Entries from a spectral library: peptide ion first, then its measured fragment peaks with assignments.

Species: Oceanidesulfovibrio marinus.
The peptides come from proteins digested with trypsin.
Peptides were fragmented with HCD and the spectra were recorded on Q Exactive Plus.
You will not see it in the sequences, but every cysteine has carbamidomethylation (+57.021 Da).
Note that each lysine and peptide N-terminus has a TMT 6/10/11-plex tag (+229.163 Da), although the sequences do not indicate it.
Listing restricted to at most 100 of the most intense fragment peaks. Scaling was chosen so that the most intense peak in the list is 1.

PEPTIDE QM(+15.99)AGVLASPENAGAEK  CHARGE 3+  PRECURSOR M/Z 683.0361
110.071 : 0.032; 136.076 : 0.578; 157.097 : 0.029; 158.092 : 0.039
159.076 : 0.028; 175.119 : 0.099; 185.092 : 0.034; 186.087 : 0.054
199.108 : 0.079; 221.094 : 0.049; 225.043 : 0.035; 226.082 : 0.049
227.102 : 0.191; 230.170 : 0.117 <whole tag>; 232.140 : 0.572; 239.094 : 0.057
244.129 : 0.035; 272.160 : 0.028 <internal LAS>; 292.165 : 0.034; 296.123 : 0.038
299.062 : 0.035; 313.150 : 0.038; 317.165 : 0.100; 341.145 : 0.202 <internal PEN>
344.124 : 0.033; 345.224 : 0.073; 352.701 : 0.109; 355.069 : 0.145
355.208 : 0.034; 358.229 : 0.037 <b1>; 359.028 : 0.216; 361.150 : 0.162
363.130 : 0.037; 366.699 : 0.136; 376.275 : 0.293 <y1>; 379.213 : 0.170
389.145 : 0.371; 401.145 : 0.041; 412.182 : 0.146 <internal PENA>; 423.241 : 0.161
428.181 : 0.032 <internal SPEN>; 428.747 : 0.069; 429.088 : 0.194; 429.136 : 0.037
446.166 : 0.790; 457.258 : 0.148; 458.307 : 0.053; 468.292 : 0.045
487.306 : 0.033 <y2-18>; 499.213 : 0.075; 505.264 : 0.048 <b2>; 505.317 : 0.331 <y2>
514.267 : 0.103 <y8-17^2>; 517.240 : 0.127; 519.273 : 0.031; 522.779 : 0.206 <y8^2>
524.318 : 0.090; 538.790 : 0.121; 541.346 : 0.075; 544.292 : 0.030
545.235 : 0.078; 566.296 : 0.034 <y9^2>; 576.300 : 0.028 <b3>; 576.353 : 0.157 <y3>
632.265 : 0.034; 633.321 : 0.115 <b4>; 633.375 : 0.714 <y4>; 642.322 : 0.061
642.819 : 0.091; 651.327 : 0.538; 651.833 : 0.872; 661.391 : 0.059
668.393 : 0.066 <b5-64>; 670.388 : 0.178; 675.868 : 0.036; 704.413 : 0.182 <y5>
707.863 : 0.073; 732.390 : 0.478 <b5>; 739.409 : 0.047; 754.847 : 0.033
757.419 : 1.000; 781.475 : 0.058 <b6-64>; 790.368 : 0.039; 818.456 : 0.156 <y6>
845.475 : 0.206 <b6>; 852.515 : 0.059 <b7-64>; 856.488 : 0.121; 913.509 : 0.204
916.512 : 0.210 <b7>; 929.430 : 0.033; 939.548 : 0.075 <b8-64>; 947.502 : 0.047 <y7>
958.468 : 0.030; 985.535 : 0.050 <b8-18>; 1003.544 : 0.280 <b8>; 1027.528 : 0.040 <y8-17>
1042.520 : 0.112; 1044.550 : 0.186 <y8>; 1070.514 : 0.034; 1131.583 : 0.043 <y9>
Reliability: 99%